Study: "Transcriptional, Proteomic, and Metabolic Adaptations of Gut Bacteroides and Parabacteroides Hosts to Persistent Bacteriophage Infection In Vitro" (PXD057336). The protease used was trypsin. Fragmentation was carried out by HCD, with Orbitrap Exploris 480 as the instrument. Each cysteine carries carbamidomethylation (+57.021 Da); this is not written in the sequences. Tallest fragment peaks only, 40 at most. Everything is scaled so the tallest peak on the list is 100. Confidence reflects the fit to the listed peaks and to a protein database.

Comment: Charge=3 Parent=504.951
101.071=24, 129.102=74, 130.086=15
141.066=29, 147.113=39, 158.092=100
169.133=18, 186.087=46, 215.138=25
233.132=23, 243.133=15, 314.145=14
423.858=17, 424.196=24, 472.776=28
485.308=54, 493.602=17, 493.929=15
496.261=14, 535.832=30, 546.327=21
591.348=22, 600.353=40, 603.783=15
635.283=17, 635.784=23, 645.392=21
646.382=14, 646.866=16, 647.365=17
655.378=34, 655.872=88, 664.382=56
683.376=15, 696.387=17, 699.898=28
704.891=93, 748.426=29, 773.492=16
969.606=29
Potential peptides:
  NAQETPVKVGDKVK (prob. 99%)
Modified residues: none
Formula: C65H113N19O22
Monoisotopic mass: 1511.8308 Da
Matched intensity: 61%
Backbone bonds with an ion: 9 of 13
Observed mass: 1511.831 Da
Order taken from the database: P6-V7, G10-V13
Annotated peaks:
158.092	a2+
655.872	y12-NH3++
129.102	y1-H2O+
664.382	y12++
485.308	y9++
186.087	b2+
600.353	y11++
147.113	y1+
655.378	y12-H2O++
535.832	y10++
969.606	y9+
699.898	y13++
101.071	Q immonium
591.348	y11-H2O++
546.327	y5+
645.392	y6+
773.492	y7+
130.086	y1-NH3+
314.145	b3+